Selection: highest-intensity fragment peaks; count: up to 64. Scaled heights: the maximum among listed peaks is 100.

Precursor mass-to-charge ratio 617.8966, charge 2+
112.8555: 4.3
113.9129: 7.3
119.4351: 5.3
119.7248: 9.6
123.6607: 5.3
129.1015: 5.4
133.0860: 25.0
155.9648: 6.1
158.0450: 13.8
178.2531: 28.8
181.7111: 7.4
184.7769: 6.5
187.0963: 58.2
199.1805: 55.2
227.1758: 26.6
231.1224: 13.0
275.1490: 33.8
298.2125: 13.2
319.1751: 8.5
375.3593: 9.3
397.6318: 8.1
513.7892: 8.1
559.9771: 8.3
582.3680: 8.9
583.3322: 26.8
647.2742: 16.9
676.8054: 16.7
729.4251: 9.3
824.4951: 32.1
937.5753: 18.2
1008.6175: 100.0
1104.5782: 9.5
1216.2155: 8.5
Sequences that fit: {"LIALLEVLSQK(+8)": "moderate"}
Neutral mass: 1233.779 Da
Interpreted peaks:
m/z 199.1805: a2
m/z 227.1758: b2
m/z 298.2125: b3
m/z 582.3680: y5
m/z 824.4951: y7
m/z 937.5753: y8
m/z 1008.6175: y9

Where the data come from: Sample species: Homo sapiens. Sample details: strain: Jurkat T cells with heavy-labelled Raji B cells; material: PD-1-OST affinity-purified complexes from cell lysate; extract: Strep-Tactin affinity purification. Cleaved with trypsin. Spectra from Orbitrap Fusion Lumos. Charge deconvolution was applied to those fragments whose charge was readable.